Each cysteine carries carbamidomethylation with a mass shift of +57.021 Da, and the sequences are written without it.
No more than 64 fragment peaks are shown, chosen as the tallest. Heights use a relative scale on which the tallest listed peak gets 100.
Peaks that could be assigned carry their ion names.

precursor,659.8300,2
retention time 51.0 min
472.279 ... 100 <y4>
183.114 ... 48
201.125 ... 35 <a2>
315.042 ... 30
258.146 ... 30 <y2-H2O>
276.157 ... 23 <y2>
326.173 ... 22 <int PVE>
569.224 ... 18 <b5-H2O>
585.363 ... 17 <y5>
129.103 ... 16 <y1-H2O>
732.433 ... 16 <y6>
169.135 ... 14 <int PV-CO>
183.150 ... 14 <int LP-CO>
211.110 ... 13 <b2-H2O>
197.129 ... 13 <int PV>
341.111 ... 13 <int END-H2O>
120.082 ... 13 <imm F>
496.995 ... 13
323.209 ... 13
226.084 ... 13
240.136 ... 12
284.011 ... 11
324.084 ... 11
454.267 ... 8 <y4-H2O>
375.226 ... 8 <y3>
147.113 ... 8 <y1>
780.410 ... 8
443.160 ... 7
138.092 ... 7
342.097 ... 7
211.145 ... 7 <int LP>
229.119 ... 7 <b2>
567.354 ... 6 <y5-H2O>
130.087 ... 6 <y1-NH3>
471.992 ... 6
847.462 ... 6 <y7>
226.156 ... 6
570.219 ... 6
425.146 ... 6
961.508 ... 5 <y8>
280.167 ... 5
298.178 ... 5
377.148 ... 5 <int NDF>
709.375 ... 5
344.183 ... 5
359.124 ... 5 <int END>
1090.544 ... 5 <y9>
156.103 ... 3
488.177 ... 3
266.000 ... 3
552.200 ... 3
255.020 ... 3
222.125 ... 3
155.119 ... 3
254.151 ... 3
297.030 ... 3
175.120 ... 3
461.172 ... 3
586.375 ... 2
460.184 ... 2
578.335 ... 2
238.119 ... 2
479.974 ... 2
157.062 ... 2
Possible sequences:
#1 EVENDFLPVEK, probability 99%
Modifications: none
Formula: C59H91N13O21
Calculated mass: 1317.6452 Da
Precursor error: +0.2 ppm
Protein match: SH3 domain-containing kinase-binding protein 1 (SH3KBP1, Q96B97)
Taxon: Homo sapiens
Observed mass: 1317.645 Da
Residues the ladder does not order: E1-V2

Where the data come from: The sample was prepared from Homo sapiens. The fragments were produced by HCD.